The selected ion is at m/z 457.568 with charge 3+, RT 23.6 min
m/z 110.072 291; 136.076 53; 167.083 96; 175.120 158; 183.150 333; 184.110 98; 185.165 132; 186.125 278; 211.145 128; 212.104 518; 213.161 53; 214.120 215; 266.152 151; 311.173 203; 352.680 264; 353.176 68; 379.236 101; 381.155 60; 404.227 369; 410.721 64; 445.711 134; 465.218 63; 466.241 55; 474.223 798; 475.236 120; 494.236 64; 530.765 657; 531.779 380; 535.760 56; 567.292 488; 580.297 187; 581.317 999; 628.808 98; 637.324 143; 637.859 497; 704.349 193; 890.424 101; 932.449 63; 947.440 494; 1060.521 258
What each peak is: 474.22 y9++; 530.77 y10++; 212.10 b2; 947.44 y9; 567.29 y5; 404.23 y4; 110.07 immonium H; 186.13 int NV-CO; 352.68 y6++; 1060.52 y10; 214.12 int NV; 311.17 b3; 704.35 y6; 580.30 y11++; 175.12 y1; 637.32 y12++; 445.71 y8++; 185.17 int VL-CO; 475.24 b9-H2O++; 890.42 y8; 628.81 y12-NH3++; 184.11 a2; 465.22 y9-H2O++; 381.16 int GGEH; 136.08 immonium Y; 213.16 int VL
Proposed peptides:
#1 PNVLGGEHYGTAR (confidence 99%)
Modified residues: none
Backbone bonds with an ion: 9 of 12
Cleavage: one end was not made by the enzyme

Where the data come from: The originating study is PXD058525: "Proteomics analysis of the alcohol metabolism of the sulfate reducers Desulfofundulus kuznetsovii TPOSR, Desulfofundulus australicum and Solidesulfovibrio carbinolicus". The sample: material: cells; genotype: wild type; treatment: electron donor: ethanol; dose: 20 mM; medium: sulfate basal medium with cobalt and vitamin B12; time: mid-exponential phase. Digestion of the proteins employed trypsin. Mass spectrometer Orbitrap Exploris 480, fragmentation HCD.